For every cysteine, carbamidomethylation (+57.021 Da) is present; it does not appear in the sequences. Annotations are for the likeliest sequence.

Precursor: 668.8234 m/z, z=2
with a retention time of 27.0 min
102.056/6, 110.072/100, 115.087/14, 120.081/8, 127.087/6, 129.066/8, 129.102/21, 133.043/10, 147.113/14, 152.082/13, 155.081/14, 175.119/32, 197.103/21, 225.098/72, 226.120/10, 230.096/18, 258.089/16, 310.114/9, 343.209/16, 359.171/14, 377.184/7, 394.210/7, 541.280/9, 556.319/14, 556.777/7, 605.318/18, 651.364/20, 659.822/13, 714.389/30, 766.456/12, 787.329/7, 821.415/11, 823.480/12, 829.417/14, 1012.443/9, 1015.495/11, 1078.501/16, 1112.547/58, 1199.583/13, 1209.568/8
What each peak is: 175.119 is y1 +R | 343.209 is y3 +PA | 714.389 is y7 | 829.417 is y8 +D | 1015.495 is y9 +W | 1112.547 is y10 +P | 556.777 is y10^2 | 1199.583 is y11 +S | 225.098 is b2 +HS | 197.103 is a2 | 659.822 is p-18^2 | 110.072 is imm(H)
Interpretation: HSPWDGNSIPAR
Conf.: firm, 99%
Mods: none | Monoisotopic mass: 1335.6320 Da | Precursor error: +0.2 ppm | Cleavages seen: 7 of 11 | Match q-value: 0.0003 | Observed mass: 1335.632 Da | Order taken from the database: G6-I9, P10-A11

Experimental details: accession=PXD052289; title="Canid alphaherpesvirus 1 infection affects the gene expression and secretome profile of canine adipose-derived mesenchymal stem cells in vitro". The sample was obtained from Canis lupus familiaris. The study asks how infection with canid alphaherpesvirus 1 changes canine adipose-derived mesenchymal stem cells. Cells from six donor dogs were left uninfected or infected, and the proteins they secreted into serum-free medium over 48 hours were profiled by label-free LC-MS/MS. Conditions of this sample: material: secretome (conditioned medium) of adipose-derived mesenchymal stem cells; medium: DMEM low glucose. Protein cleavage by trypsin. The instrument was Q Exactive Plus.